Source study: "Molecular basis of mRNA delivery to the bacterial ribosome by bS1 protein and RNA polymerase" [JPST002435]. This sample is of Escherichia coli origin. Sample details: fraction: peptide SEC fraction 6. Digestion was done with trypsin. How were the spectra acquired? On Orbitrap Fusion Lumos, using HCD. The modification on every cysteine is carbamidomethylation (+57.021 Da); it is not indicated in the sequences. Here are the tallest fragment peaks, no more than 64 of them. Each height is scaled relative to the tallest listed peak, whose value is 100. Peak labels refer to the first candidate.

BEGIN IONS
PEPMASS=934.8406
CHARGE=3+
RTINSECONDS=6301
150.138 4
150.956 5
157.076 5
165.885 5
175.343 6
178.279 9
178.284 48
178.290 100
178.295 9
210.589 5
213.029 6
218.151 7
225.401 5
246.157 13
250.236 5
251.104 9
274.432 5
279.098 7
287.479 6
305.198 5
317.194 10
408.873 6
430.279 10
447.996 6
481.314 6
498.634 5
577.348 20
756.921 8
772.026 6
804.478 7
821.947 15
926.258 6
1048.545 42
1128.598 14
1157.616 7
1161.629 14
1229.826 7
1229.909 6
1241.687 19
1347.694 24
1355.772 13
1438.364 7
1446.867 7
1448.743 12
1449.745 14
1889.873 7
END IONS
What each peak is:
  246.16 y2
  317.19 y3
  430.28 y4
  577.35 y5
  804.48 y7
  1048.55 y9
  1161.63 y10
  1347.69 y12
  1448.74 y13
  1128.60 b10
  1241.69 b11
  756.92 b14++
  1449.75 y13 isotope
Rank 1: LKDMALEDVLIITGELDENLFLAAR, probability 99%
PTMs: none
Calculated monoisotopic mass: 2801.4885 Da
Precursor error: +4.1 ppm
Share of listed intensity explained: 37%
Source protein: Large ribosomal subunit protein uL4 (rplD, P60725)
Protein positions: 138-162